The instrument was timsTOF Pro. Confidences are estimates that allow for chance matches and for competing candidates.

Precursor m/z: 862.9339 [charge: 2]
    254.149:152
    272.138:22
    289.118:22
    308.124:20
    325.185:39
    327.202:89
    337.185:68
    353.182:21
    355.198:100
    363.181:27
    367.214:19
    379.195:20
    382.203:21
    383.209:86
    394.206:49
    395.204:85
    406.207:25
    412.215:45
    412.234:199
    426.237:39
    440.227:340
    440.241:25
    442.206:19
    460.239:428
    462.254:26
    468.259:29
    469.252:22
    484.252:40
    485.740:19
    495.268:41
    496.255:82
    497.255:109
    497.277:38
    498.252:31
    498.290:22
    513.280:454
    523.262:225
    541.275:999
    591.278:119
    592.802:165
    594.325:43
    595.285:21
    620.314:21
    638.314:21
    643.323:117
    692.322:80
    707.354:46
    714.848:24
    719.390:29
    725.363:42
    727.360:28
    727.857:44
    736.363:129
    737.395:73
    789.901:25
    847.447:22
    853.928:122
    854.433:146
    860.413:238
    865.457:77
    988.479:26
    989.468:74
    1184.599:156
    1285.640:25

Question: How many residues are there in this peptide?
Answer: Length: 16 residues.

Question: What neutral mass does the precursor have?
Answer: The value is 1723.853 Da, the product of (m/z − 1.00728) and 2.

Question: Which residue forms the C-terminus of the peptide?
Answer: K, that is, lysine.

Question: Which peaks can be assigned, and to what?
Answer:
| m/z | ion |
|---|---|
| 254.15 | b3 |
| 325.19 | PVQ internal |
| 383.21 | PVW internal |
| 412.23 | a4 |
| 440.23 | b4 |
| 460.24 | y4 |
| 484.25 | PVWT internal |
| 485.74 | y9-H2O++ |
| 513.28 | a5 |
| 523.26 | b5-H2O |
| 541.28 | b5 |
| 591.28 | y5 |
| 592.80 | y11++ |
| 594.33 | PVQPAT internal |
| 620.31 | b6-H2O |
| 643.32 | y12++ |
| 692.32 | y6 |
| 719.39 | b7-H2O |
| 727.36 | y13-H2O++ |
| 727.86 | y13-NH3++ |
| 736.36 | y13++ |
| 737.40 | b7 |
| 847.45 | b8-H2O |
| 853.93 | precursor-H2O++ |
| 854.43 | precursor-H2O++ isotope |
| 860.41 | y8 |
| 865.46 | b8 |
| 988.48 | y9 |
| 1184.60 | y11 |
| 1285.64 | y12 |

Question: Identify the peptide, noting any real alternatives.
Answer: GPVWTPVQPATMPSEK (confidence 99%)